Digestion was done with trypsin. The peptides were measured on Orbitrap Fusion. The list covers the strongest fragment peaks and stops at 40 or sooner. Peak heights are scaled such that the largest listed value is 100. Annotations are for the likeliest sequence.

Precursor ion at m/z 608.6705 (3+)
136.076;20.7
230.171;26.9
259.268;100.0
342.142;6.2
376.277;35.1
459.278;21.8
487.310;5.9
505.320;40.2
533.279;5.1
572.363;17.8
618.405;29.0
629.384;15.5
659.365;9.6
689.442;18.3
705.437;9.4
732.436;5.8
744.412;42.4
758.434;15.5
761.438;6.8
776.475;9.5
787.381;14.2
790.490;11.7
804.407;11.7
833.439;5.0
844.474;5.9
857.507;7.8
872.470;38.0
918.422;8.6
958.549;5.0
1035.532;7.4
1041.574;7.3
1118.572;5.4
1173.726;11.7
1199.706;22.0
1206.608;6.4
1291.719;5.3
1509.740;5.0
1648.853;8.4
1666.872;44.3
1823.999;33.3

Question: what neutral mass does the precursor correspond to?
Using (m/z − 1.00728) × 3, the mass is 1822.990 Da.

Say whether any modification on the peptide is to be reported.
Yes: a TMT 6/10/11-plex tag on the N-terminus and a TMT 6/10/11-plex tag on K12.

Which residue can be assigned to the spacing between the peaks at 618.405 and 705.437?
A gap of 87.032 fits serine (S), residue mass 87.032.

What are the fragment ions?
376.277 [y1]; 505.320 [y2]; 618.405 [y3]; 705.437 [y4]; 776.475 [y5]; 1291.719 [y9]; 533.279 [b3]; 804.407 [b5]; 1206.608 [b9]; 487.310 [y2-H2O]; 787.381 [b5-NH3]; 918.422 [b6-NH3]; 1823.999 [precursor]; 230.171 [cleaved tag]

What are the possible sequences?
[TMT6plex]-STDRDMIASLEK[TMT6plex] (confidence 0.99)
Likely interfering peptide: [TMT6plex]-TQLGDQYTALEK[TMT6plex] (3+, m/z 609.01): 459.278 [b2]; 572.363 [b3]; 629.384 [b4]; 689.442 [y4]; 744.412 [b5]; 790.490 [y5]; 872.470 [b6]; 1035.532 [b7]